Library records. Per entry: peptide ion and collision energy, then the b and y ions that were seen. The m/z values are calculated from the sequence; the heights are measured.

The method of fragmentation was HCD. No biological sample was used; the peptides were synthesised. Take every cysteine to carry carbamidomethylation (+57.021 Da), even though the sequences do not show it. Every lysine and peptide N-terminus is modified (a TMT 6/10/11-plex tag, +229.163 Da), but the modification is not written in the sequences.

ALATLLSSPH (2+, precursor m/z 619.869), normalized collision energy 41
- Masse 156.077, Int. 100 y1
- Masse 253.130, Int. 31 y2
- Masse 301.207, Int. 14 b1
- Masse 340.162, Int. 2 y3
- Masse 414.291, Int. 15 b2
- Masse 427.194, Int. 2 y4
- Masse 485.328, Int. 17 b3
- Masse 586.376, Int. 39 b4
- Masse 699.460, Int. 30 b5
- Masse 812.544, Int. 10 b6
- Masse 899.576, Int. 6 b7

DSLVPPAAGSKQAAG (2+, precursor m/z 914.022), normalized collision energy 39
- Masse 345.197, Int. 28 b1
- Masse 432.229, Int. 75 b2
- Masse 543.809, Int. 3 y10 2+
- Masse 545.313, Int. 100 b3
- Masse 592.335, Int. 9 y11 2+
- Masse 644.382, Int. 42 b4
- Masse 703.430, Int. 5 y5
- Masse 741.434, Int. 5 b5
- Masse 790.462, Int. 4 y6
- Masse 805.469, Int. 1 b12 2+
- Masse 838.487, Int. 6 b6
- Masse 847.484, Int. 8 y7
- Masse 918.521, Int. 7 y8
- Masse 989.558, Int. 5 y9
- Masse 1037.583, Int. 5 b9
- Masse 1086.610, Int. 13 y10
- Masse 1183.663, Int. 29 y11
- Masse 1282.732, Int. 1 y12

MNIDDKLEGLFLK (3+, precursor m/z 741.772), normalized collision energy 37
- Masse 361.211, Int. 29 b1
- Masse 376.276, Int. 64 y1
- Masse 475.254, Int. 29 b2
- Masse 489.360, Int. 36 y2
- Masse 588.338, Int. 43 b3
- Masse 636.428, Int. 50 y3
- Masse 644.870, Int. 21 b7 2+
- Masse 703.365, Int. 43 b4
- Masse 703.463, Int. 100 y8 2+
- Masse 709.392, Int. 50 b8 2+
- Masse 737.902, Int. 36 b9 2+
- Masse 749.512, Int. 14 y4
- Masse 760.976, Int. 50 y9 2+
- Masse 794.444, Int. 43 b10 2+
- Masse 806.534, Int. 50 y5
- Masse 818.392, Int. 79 b5
- Masse 867.979, Int. 36 b11 2+
- Masse 875.032, Int. 7 y11 2+
- Masse 924.521, Int. 14 b12 2+
- Masse 932.053, Int. 29 y12 2+
- Masse 935.576, Int. 29 y6
- Masse 1048.660, Int. 14 y7

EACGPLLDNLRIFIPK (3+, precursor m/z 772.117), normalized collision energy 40
- Masse 237.168, Int. 2 y2 2+
- Masse 359.213, Int. 29 b1
- Masse 376.276, Int. 15 y1
- Masse 430.250, Int. 15 b2
- Masse 473.328, Int. 100 y2
- Masse 501.837, Int. 1 y6 2+
- Masse 558.379, Int. 2 y7 2+
- Masse 586.413, Int. 10 y3
- Masse 590.281, Int. 16 b3
- Masse 615.400, Int. 41 y8 2+
- Masse 647.302, Int. 30 b4
- Masse 672.914, Int. 2 y9 2+
- Masse 733.481, Int. 10 y4
- Masse 734.893, Int. 10 b11 2+
- Masse 744.355, Int. 3 b5
- Masse 791.435, Int. 3 b12 2+
- Masse 834.524, Int. 5 y12 2+
- Masse 846.565, Int. 8 y5
- Masse 857.439, Int. 25 b6
- Masse 863.035, Int. 8 y13 2+
- Masse 864.969, Int. 10 b13 2+
- Masse 921.511, Int. 6 b14 2+
- Masse 943.050, Int. 6 y14 2+
- Masse 970.037, Int. 1 b15 2+
- Masse 970.523, Int. 12 b7
- Masse 978.569, Int. 10 y15 2+
- Masse 1002.666, Int. 1 y6
- Masse 1085.550, Int. 23 b8
- Masse 1199.593, Int. 7 b9
- Masse 1229.793, Int. 3 y8
- Masse 1312.677, Int. 3 b10
- Masse 1344.820, Int. 3 y9
- Masse 1457.904, Int. 2 y10
- Masse 1570.988, Int. 2 y11
- Masse 1668.041, Int. 1 y12
- Masse 1725.062, Int. 2 y13
- Masse 1842.015, Int. 1 b14